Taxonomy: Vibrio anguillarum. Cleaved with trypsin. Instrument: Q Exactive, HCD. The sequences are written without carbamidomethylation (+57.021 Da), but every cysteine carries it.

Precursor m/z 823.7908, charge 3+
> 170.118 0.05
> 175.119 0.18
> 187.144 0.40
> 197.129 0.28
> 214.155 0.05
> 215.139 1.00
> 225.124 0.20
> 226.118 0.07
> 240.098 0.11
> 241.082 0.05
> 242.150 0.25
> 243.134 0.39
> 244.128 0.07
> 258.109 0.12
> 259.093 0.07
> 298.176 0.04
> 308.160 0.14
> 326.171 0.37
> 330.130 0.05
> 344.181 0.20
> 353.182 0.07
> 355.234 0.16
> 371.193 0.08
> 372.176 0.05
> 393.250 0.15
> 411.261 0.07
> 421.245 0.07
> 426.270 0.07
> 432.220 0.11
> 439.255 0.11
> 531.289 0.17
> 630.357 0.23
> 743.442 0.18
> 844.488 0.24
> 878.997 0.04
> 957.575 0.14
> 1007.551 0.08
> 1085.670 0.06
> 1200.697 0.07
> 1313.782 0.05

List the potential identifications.
ELTLEQLEEALDKLTIVVQER - confident, 99%

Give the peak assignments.
215.139 -> a2; 243.134 -> b2; 326.171 -> b3-18; 242.150 -> int(QL); 844.488 -> y7; 630.357 -> y5; 225.124 -> b2-18; 344.181 -> b3; 743.442 -> y6; 175.119 -> y1; 531.289 -> y4; 957.575 -> y8; 258.109 -> int(EQ); 240.098 -> int(EQ-18); 439.255 -> b4-18; 432.220 -> y3; 371.193 -> int(LEQ); 259.093 -> int(EE); 353.182 -> int(LEQ-18); 1200.697 -> y10; 244.128 -> int(DK); 1085.670 -> y9; 330.130 -> int(EEA); 241.082 -> int(EE-18); 372.176 -> int(LEE); 1313.782 -> y11; 214.155 -> int(QL-28)

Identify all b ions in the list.
b2 and b3.